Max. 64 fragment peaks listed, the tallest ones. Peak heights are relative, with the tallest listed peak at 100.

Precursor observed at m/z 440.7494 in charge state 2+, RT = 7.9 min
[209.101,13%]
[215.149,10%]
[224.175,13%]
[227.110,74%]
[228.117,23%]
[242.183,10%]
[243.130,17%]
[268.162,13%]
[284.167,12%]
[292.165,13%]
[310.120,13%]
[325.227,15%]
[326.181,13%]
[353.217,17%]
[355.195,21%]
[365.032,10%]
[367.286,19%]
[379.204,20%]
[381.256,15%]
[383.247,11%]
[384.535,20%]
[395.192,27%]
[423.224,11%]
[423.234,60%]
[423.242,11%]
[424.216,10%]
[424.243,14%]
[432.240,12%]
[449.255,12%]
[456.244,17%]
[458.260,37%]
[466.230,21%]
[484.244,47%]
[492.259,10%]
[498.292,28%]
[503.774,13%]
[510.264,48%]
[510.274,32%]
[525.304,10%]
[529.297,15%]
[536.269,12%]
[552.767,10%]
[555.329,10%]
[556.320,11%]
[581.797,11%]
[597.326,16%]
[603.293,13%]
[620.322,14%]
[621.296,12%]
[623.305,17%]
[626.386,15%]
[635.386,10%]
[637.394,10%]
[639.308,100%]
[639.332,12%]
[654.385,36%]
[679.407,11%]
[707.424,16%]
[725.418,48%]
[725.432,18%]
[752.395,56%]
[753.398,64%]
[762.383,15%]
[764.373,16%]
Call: KLESPVAH [99%]
Modifications: none
Monoisotopic mass: 879.4814 Da
Error: +3.2 ppm
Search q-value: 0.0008
Organism: Mus musculus
Precursor neutral mass: 879.484 Da
Order not fixed by the main ion series: none
Annotated peaks:
209.10 y2-H2O
224.18 b2-H2O
227.11 y2
242.18 b2
326.18 y3
353.22 b3-H2O
355.20 SPVA internal
423.23 y4
458.26 b4
492.26 y5-H2O
510.26 y5
621.30 y6-H2O
626.39 a6
639.31 y6
654.39 b6
725.42 b7
752.40 y7

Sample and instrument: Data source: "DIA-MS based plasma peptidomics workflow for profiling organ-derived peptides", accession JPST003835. The specimen is from Mus musculus. Sample details: material: pancreas; extract: endogenous peptide extract. Measurement was carried out with no protease digestion. Recorded on timsTOF HT.